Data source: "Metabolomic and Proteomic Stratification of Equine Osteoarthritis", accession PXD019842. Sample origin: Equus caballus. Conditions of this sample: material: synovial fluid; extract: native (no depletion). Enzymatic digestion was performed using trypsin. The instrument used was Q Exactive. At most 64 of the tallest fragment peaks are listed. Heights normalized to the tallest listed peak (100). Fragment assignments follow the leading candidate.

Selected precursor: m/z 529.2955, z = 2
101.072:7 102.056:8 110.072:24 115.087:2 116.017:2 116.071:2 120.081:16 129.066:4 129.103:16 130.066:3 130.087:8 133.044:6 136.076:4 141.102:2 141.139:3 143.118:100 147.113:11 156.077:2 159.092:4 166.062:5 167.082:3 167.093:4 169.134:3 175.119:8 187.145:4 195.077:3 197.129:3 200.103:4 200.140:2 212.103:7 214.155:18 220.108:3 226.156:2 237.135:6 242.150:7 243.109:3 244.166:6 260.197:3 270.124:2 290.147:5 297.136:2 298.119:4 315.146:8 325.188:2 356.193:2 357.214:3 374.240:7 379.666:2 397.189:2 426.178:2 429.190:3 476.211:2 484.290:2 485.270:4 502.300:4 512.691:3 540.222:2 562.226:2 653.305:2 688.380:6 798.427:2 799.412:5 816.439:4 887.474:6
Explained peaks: y1 +K at 147.113, y2 +L at 260.197, y3 +N at 374.240, y4 +Q at 502.300, y5 +W at 688.380, y6 +Q at 816.439, y7 +A at 887.474, b2 +[Carbamidomethyl]-IA at 242.150, y1-H2O at 129.103, y1-NH3 at 130.087, y3-NH3 at 357.214, y4-H2O at 484.290, y4-NH3 at 485.270, y6-NH3 at 799.412, a1 at 143.118, a2 at 214.155, internal AQ at 200.103, internal QN at 243.109, internal QW at 315.146, internal QNL at 356.193, internal WQN at 429.190, imm Q at 101.072, imm W at 159.092
Peptide call: [Carbamidomethyl]-IAQWQNLK
Probability: 85%
Monoisotopic mass: 1056.5716 Da
Matched intensity: 58%
Backbone bonds with an ion: 7 of 7
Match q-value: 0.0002
Protein: Alpha-2-macroglobulin (A2M, F6RI47)
Position in protein: 175-182
Species: Equus caballus
Neutral mass: 1056.576 Da
Order taken from the database: none